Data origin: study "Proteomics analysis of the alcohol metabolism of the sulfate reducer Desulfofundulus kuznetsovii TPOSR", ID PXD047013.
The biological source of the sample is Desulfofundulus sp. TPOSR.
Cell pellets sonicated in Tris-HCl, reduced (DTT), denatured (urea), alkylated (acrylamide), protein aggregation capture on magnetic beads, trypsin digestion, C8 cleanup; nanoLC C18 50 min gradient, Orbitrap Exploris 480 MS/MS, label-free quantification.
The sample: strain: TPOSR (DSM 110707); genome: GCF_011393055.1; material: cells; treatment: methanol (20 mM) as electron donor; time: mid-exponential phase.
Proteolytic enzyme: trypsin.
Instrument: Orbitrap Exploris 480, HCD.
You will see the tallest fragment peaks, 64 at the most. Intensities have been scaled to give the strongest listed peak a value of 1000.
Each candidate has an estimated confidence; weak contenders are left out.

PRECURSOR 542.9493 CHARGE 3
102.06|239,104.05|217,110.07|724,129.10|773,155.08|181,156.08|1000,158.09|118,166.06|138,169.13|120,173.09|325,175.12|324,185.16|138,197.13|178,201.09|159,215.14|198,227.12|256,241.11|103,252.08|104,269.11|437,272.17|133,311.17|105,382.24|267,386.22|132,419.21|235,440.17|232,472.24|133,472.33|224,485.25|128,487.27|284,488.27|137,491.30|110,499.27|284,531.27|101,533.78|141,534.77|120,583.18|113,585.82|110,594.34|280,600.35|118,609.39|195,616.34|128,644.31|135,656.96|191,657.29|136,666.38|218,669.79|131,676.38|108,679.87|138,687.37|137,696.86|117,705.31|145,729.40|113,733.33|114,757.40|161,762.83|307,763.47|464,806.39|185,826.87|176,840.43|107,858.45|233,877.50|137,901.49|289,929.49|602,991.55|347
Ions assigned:
  104.05 M immonium
  110.07 H immonium
  158.09 y1-NH3
  175.12 y1
  241.11 a2
  269.11 b2
  311.17 int NPV
  382.24 y7++
  440.17 b4
  472.33 y4
  499.27 y14+++
  585.82 y11-NH3++
  594.34 y11++
  609.39 y5
  679.87 y13++
  763.47 y7
  877.50 y8
  991.55 y9
Assignment: MHGNPVNNPGHLIAR - 99%
Calculated monoisotopic mass: 1625.8209 Da
Precursor error: +3.2 ppm
Bond coverage: 9 of 14
Source protein: VWA domain containing CoxE-like protein (SAMN02745219_02809, A0A1M6K7I2)
Precursor neutral mass: 1625.826 Da